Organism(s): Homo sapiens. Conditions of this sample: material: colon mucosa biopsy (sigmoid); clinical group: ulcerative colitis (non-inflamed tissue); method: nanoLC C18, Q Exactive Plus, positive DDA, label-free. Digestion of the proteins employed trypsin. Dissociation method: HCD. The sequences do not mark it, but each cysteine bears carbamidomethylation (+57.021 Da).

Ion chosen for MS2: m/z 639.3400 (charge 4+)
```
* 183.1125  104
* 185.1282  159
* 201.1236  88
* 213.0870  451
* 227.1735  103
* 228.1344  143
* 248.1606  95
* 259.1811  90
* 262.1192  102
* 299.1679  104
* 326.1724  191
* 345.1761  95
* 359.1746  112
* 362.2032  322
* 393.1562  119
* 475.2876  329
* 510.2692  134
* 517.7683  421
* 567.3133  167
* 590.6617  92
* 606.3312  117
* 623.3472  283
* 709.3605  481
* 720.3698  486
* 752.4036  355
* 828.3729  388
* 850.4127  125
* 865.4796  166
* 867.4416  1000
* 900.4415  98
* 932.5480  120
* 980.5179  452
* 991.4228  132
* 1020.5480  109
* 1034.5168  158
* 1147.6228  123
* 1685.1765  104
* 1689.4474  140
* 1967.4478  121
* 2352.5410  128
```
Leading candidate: KHSEQVPDILQLN(deam)AIFNMLNTK
Posterior probability: 55%
Other candidates: KHSEQVPDILQ(deam)LNAIFNMLNTK (40%)
Positional isomers that this scan does not fully resolve.
Source protein: Caspase-1 (CASP1, P29466); Protein positions: 247-268; Neutral mass: 2553.331 Da
Ion assignments, assuming the first: y2 248.16; y3 362.20; y4 475.29; y5 606.33; y6 720.37; y7 867.44; y8 980.52; b6 709.36; b9 1034.52; b9(2+) 517.77; b10 1147.62; b13(2+) 752.40; y3-17 345.18; y7-17 850.41; internal AI 185.13; internal PD 213.09; internal IL 227.17; internal QV 228.13; internal FN 262.12; internal PDI 326.17; internal NML 359.17; internal FNM 393.16; internal PDILQ 567.31